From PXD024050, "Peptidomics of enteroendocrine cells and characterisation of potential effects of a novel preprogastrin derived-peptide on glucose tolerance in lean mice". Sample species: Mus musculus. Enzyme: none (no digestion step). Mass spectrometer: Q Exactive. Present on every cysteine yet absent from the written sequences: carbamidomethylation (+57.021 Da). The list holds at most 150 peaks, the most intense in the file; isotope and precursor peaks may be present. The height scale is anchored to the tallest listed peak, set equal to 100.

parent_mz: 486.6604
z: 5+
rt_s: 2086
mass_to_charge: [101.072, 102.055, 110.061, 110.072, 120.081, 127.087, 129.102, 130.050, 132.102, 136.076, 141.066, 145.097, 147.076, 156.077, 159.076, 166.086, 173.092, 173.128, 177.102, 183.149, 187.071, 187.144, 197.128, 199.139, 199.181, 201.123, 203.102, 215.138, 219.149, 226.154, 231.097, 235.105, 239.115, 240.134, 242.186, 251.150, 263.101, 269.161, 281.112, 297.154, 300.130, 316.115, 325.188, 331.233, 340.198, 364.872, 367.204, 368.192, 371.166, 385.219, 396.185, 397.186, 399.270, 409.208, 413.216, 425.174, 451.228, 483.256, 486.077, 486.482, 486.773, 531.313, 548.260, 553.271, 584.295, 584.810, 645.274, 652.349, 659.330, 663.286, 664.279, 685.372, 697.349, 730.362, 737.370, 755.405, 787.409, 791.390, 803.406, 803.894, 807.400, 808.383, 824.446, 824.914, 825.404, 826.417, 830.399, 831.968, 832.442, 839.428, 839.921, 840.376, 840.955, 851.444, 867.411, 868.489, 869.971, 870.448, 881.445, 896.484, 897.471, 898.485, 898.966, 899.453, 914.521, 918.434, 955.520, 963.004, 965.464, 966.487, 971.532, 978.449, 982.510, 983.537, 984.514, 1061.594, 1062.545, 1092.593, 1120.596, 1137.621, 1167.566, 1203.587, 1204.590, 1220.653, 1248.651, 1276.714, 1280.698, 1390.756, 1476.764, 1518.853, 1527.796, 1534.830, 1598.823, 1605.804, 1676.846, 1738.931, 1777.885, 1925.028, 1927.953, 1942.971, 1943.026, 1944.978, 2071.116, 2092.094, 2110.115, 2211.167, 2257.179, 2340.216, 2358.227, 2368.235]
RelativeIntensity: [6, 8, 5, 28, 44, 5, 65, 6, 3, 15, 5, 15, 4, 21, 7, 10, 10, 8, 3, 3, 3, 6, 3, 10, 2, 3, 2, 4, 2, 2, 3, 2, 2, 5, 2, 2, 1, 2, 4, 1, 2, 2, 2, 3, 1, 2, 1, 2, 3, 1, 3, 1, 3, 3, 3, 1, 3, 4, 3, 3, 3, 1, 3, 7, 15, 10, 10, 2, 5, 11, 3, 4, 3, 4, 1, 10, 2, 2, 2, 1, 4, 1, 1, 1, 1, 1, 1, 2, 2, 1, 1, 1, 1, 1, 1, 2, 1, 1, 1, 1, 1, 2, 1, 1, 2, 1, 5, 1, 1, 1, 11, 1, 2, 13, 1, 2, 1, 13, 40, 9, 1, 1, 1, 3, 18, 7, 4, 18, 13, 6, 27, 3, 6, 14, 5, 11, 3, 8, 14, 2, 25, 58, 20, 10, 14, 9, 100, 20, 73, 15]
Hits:
* ATGEKGFGYKNSKFHRVIKDF - 99%
Elemental formula: C112H169N31O30
Intensity explained: 41%
Bond coverage: 13 of 20
Protein: Peptidyl-prolyl cis-trans isomerase B (Ppib, P24369)
Taxon: Mus musculus
Neutral mass: 2428.266 Da
Order taken from the database: G3-E4, G6-F7, G8-Y9, S12-K13, H15-I18
Interpreted peaks:
  2257.179 y19
  2358.227 y20
  120.081 imm(F)
  110.072 imm(H)
  1943.026 y16
  2071.116 y17
  2340.216 y20-H2O
  1390.756 y11
  136.076 imm(Y)
  145.097 a2
  1738.931 y14
  173.092 b2
  755.405 b20^3
  166.086 y1
  1925.028 y16-H2O
  102.055 imm(E)
  159.076 internal-TG
  1276.714 y10
  1518.853 y12
  141.066 internal-TG-H2O
  483.256 precursor-NH3^5
  281.112 y2
  187.071 internal-GE
  409.208 y3
  1061.594 y8
  914.521 y7
  242.186 internal-IK
  869.971 y14^2
  263.101 y2-H2O
  963.004 y16-H2O^2